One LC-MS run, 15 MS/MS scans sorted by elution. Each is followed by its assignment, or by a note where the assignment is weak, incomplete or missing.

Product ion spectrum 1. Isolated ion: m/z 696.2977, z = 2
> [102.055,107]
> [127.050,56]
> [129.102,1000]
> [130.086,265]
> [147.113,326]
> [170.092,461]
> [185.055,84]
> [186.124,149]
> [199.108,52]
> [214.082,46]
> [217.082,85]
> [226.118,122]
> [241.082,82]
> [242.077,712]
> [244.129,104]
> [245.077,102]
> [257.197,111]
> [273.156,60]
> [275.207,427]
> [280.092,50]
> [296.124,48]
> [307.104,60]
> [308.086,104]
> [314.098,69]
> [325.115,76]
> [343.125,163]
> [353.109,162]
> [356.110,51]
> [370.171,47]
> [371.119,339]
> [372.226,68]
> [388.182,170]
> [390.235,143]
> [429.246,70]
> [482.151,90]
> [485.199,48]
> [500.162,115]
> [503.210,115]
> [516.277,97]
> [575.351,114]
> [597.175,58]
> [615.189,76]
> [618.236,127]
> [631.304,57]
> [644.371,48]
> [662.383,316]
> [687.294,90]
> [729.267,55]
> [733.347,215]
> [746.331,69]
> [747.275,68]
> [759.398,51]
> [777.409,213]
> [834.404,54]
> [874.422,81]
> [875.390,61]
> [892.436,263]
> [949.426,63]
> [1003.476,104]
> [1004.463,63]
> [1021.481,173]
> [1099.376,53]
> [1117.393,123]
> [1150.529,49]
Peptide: EDPTDTPATDSSR, 70% / something else, 30%
Peak assignments:
m/z 102.055: a1
m/z 217.082: a2
m/z 245.077: b2
m/z 687.294: precursor-H2O(2+)
m/z 733.347: y7
m/z 834.404: y8
m/z 949.426: y9

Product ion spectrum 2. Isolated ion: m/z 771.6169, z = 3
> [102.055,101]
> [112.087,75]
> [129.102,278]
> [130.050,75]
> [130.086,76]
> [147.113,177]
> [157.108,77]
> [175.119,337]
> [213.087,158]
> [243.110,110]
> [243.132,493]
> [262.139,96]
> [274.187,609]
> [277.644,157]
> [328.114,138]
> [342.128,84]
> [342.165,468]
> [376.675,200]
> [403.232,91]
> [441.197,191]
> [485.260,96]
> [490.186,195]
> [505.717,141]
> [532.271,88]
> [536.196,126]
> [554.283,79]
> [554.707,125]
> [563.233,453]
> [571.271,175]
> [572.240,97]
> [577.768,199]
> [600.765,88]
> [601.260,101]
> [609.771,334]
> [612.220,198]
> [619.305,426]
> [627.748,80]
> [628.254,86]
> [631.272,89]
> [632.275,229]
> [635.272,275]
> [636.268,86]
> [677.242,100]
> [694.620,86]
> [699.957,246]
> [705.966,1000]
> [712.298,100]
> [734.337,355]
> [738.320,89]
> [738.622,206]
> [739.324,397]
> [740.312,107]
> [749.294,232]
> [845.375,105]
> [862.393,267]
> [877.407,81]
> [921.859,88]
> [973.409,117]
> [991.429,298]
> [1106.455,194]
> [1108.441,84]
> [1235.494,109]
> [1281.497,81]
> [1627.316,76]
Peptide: not identified

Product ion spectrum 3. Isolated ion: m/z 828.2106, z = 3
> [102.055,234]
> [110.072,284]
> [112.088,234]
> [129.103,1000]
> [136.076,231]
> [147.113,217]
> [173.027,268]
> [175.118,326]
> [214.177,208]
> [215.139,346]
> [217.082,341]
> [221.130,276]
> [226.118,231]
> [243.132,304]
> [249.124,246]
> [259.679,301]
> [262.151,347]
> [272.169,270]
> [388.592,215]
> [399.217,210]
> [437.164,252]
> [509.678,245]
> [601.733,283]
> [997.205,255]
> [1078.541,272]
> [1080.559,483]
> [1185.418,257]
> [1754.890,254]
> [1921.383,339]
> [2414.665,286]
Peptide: no peptide assigned

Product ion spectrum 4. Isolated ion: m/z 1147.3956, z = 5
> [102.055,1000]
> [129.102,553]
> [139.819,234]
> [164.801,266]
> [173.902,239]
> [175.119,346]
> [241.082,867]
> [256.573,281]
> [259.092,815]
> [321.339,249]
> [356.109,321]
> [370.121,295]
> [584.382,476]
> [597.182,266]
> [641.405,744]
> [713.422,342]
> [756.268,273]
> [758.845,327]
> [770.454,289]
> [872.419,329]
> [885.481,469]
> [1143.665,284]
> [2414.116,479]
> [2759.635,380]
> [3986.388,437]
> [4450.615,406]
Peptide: unassigned

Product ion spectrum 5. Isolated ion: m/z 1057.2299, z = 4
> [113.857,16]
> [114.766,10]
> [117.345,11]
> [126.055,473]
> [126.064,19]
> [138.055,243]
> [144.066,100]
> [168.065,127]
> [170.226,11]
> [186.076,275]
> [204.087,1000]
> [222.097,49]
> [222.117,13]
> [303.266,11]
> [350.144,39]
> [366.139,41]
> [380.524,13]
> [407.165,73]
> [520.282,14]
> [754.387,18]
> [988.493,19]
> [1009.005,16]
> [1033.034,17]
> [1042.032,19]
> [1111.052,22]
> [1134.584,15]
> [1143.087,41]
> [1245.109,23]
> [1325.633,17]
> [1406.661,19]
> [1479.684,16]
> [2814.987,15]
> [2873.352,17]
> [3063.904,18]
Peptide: unidentified

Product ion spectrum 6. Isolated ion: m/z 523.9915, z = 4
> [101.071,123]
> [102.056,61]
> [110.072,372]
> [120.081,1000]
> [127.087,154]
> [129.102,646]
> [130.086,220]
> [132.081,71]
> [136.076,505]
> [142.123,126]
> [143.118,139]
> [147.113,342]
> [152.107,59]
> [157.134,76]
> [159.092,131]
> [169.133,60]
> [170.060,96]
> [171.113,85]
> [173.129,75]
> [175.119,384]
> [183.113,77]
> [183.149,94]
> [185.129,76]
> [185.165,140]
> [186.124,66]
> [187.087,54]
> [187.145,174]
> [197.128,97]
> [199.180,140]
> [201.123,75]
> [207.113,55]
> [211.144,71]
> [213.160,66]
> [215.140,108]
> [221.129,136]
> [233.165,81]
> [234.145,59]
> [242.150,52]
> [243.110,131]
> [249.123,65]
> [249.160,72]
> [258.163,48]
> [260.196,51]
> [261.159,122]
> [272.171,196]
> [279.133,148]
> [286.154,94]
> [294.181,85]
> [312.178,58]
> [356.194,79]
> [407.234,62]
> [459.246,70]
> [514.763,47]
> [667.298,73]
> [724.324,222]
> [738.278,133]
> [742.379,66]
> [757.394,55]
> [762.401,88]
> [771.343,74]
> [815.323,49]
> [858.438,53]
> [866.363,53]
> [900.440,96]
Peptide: no peptide assigned

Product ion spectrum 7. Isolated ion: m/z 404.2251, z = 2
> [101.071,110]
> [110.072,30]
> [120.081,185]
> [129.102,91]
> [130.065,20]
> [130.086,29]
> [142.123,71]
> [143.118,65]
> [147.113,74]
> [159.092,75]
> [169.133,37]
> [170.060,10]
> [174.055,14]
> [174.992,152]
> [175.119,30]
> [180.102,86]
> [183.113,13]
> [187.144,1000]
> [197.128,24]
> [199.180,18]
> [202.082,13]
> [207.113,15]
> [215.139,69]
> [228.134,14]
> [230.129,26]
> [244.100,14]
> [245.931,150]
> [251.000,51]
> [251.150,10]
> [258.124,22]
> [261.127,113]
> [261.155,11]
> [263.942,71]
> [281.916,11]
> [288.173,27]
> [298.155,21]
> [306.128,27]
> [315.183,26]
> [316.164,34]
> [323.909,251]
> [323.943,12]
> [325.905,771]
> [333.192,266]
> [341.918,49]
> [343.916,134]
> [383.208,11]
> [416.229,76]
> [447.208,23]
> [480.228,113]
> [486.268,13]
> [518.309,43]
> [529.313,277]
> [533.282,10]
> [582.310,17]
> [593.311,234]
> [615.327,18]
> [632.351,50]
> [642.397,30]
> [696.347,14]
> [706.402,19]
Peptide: unassigned

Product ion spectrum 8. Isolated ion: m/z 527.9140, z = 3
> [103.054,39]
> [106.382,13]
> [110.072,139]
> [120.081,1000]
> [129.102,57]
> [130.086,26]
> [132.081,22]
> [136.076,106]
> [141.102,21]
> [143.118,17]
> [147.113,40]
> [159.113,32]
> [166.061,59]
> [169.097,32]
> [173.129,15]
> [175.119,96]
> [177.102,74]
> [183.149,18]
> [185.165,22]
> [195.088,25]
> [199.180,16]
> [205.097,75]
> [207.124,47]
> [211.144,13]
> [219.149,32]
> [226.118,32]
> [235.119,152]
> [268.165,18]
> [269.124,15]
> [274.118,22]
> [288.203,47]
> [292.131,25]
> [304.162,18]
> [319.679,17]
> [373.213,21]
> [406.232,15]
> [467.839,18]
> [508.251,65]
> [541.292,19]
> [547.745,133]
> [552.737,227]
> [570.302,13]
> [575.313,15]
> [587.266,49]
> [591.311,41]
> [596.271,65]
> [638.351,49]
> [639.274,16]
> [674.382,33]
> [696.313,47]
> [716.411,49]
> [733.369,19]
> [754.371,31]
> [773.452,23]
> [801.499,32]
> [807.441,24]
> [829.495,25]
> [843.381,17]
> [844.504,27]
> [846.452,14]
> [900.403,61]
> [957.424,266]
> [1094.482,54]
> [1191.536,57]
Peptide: FGSVPHGGFGMGFER, 99%
Formula: C72H100N20O19S
Monoisotopic mass: 1580.7194 Da
Bond coverage: 12 of 14
From protein: Asparaginyl-tRNA synthetase (NARS2, Q96I59)
Order taken from the database: F1-G2, G10-M11
Peak assignments:
m/z 110.072: imm. H
m/z 120.081: imm. F
m/z 175.119: y1
m/z 177.102: a2
m/z 195.088: internal-HG
m/z 205.097: b2
m/z 207.124: internal-PH-CO
m/z 226.118: y3(2+)
m/z 235.119: internal-PH
m/z 274.118: b3-H2O
m/z 292.131: b3
m/z 304.162: y2
m/z 508.251: y4
m/z 547.745: y10(2+)
m/z 587.266: y11-H2O(2+)
m/z 596.271: y11(2+)
m/z 696.313: y6
m/z 843.381: y7
m/z 900.403: y8
m/z 957.424: y9
m/z 1094.482: y10
m/z 1191.536: y11
Probable co-eluting peptide: YLHVGYIVPPAPEK, 3+, precursor 528.29. Ions: y1 147.113, b5 570.302, y6 638.351, b6 733.369, b7 846.452

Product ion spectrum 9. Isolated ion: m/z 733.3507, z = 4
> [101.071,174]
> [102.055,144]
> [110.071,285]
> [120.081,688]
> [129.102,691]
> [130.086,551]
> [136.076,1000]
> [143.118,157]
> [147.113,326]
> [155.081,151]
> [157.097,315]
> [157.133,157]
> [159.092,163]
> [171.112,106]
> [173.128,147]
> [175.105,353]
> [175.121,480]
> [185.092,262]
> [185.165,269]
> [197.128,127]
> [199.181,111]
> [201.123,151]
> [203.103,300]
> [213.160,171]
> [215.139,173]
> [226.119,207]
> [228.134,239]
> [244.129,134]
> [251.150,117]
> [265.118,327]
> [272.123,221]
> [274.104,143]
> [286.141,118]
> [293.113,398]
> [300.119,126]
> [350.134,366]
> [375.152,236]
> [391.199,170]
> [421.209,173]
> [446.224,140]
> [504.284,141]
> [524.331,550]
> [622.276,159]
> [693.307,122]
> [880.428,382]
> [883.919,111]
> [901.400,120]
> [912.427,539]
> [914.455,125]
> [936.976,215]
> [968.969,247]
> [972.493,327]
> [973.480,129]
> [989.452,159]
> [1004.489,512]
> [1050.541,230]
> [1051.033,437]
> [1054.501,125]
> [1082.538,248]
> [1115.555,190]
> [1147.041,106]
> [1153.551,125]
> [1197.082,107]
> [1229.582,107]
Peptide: no reliable match

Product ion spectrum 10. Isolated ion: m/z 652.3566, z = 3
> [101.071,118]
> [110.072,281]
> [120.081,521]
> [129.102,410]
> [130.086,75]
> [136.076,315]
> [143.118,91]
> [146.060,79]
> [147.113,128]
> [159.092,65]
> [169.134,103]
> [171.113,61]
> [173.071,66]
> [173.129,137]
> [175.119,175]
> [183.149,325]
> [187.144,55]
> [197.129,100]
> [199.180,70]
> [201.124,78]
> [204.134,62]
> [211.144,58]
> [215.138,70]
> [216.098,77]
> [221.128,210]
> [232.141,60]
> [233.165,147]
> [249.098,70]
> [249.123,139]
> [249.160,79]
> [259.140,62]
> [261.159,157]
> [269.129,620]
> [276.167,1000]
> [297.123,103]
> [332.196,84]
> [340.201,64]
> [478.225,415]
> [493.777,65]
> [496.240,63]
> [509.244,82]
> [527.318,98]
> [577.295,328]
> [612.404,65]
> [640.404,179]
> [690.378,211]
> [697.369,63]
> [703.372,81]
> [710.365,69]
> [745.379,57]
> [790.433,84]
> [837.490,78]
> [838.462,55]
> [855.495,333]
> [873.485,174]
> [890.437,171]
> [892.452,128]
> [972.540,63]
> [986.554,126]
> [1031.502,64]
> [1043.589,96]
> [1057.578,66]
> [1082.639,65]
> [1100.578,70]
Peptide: no confident match

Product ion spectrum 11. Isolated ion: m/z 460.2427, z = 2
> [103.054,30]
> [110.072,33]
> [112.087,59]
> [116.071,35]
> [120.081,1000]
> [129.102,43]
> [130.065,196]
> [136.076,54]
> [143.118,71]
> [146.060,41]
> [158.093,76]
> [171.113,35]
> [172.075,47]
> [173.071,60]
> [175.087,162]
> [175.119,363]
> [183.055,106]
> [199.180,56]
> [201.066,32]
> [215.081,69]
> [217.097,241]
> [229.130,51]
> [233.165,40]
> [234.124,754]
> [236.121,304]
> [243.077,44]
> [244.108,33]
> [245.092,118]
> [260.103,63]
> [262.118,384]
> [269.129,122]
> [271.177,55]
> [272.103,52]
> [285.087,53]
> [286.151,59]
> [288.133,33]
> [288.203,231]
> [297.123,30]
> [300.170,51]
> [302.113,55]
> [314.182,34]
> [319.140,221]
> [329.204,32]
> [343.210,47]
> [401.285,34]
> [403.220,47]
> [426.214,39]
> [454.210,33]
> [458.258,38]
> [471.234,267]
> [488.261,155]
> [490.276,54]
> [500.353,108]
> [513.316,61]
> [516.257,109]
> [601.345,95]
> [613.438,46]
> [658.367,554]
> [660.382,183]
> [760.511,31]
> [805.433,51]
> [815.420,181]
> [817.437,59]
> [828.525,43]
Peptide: NFNQQLR, 45% / something else, 55%
Peak assignments:
m/z 112.087: imm. R-NH3
m/z 120.081: imm. F
m/z 158.093: y1-NH3
m/z 175.119: y1
m/z 234.124: a2
m/z 244.108: b2-H2O
m/z 245.092: b2-NH3
m/z 262.118: b2
m/z 271.177: y2-NH3
m/z 288.203: y2
m/z 403.220: y6(2+)
m/z 658.367: y5
m/z 805.433: y6

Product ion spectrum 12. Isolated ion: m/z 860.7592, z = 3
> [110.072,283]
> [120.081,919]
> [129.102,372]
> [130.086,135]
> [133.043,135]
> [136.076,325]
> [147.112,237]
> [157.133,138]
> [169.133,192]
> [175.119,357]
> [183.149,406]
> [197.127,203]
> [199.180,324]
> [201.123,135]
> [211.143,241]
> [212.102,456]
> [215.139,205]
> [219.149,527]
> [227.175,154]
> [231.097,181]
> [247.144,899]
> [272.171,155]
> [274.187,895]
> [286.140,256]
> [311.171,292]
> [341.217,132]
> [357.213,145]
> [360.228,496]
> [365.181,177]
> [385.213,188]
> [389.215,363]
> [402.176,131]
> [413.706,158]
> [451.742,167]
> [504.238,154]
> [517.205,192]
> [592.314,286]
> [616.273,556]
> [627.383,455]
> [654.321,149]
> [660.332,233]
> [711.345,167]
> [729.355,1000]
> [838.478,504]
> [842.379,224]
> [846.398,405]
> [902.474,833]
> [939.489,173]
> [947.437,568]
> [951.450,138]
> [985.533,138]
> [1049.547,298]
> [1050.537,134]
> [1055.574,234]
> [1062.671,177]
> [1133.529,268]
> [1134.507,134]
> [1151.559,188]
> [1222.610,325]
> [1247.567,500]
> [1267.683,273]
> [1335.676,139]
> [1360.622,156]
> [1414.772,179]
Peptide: not identified

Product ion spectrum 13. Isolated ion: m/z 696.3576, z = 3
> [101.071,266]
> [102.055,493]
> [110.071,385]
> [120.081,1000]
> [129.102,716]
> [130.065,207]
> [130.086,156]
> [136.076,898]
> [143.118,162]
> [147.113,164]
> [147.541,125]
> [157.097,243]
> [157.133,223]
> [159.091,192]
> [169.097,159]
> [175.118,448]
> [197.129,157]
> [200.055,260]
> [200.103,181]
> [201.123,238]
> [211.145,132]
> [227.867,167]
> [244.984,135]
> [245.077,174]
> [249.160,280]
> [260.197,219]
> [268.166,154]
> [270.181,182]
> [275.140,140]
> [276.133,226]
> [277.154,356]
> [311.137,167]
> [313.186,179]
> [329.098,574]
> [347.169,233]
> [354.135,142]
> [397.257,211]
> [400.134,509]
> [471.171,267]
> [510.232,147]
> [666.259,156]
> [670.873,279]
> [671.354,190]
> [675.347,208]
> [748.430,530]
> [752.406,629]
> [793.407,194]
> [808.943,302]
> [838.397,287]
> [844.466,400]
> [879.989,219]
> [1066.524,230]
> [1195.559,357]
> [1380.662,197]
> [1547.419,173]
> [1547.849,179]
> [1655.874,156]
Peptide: GVIYFQAIEEVYYDHLK, 95%
Formula: C100H143N21O28
Monoisotopic mass: 2086.0411 Da
Bond coverage: 8 of 16
From protein: Pleckstrin homology-like domain family B member 2 (PHLDB2, Q86SQ0)
Order taken from the database: G1-V2, Y4-I8, E10-Y12, Y13-D14
Peak assignments:
m/z 101.071: imm. Q
m/z 102.055: imm. E
m/z 110.071: imm. H
m/z 120.081: imm. F
m/z 129.102: a2
m/z 130.086: y1-NH3
m/z 136.076: imm. Y
m/z 147.113: y1
m/z 157.097: b2
m/z 260.197: y2
m/z 270.181: b3
m/z 313.186: internal-QAI
m/z 347.169: internal-FQA
m/z 397.257: y3
m/z 510.232: internal-YFQA
m/z 675.347: y5
m/z 1066.524: y8
m/z 1195.559: y9

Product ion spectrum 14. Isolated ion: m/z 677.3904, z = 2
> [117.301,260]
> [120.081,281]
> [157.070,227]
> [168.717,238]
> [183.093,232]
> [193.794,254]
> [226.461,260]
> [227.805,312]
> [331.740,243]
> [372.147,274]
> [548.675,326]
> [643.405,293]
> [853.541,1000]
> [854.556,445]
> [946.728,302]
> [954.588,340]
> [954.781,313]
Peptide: DGGGLTPLELLLR, 85% / something else, 15%
Formula: C60H104N16O19
Monoisotopic mass: 1352.7664 Da
Bond coverage: 3 of 12
From protein: Ankyrin repeat domain-containing protein 9 (ANKRD9, Q96BM1)
Order taken from the database: D1-L5, P7-L8, E9-R13
Peak assignments:
m/z 643.405: y5
m/z 853.541: y7
m/z 954.588: y8

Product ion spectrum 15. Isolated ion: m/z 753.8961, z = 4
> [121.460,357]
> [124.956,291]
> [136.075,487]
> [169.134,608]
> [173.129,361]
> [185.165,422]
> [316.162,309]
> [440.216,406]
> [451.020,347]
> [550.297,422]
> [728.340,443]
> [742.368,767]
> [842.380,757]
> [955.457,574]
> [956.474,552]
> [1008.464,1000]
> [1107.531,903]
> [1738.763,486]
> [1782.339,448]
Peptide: unassigned

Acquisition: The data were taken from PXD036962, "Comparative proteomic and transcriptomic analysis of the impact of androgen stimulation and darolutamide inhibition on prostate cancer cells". This one is from Homo sapiens. Androgen-sensitive VCaP prostate cancer cells were stimulated with the synthetic androgen R1881 and treated with the AR antagonist darolutamide, and profiled by label-free proteomics at two time points. The study compares protein responses with transcript responses to androgen stimulation and AR inhibition. The sample: strain: VCaP; material: prostate cancer cell line. enzyme=trypsin. Instrument: Q Exactive Plus; fragmentation: HCD.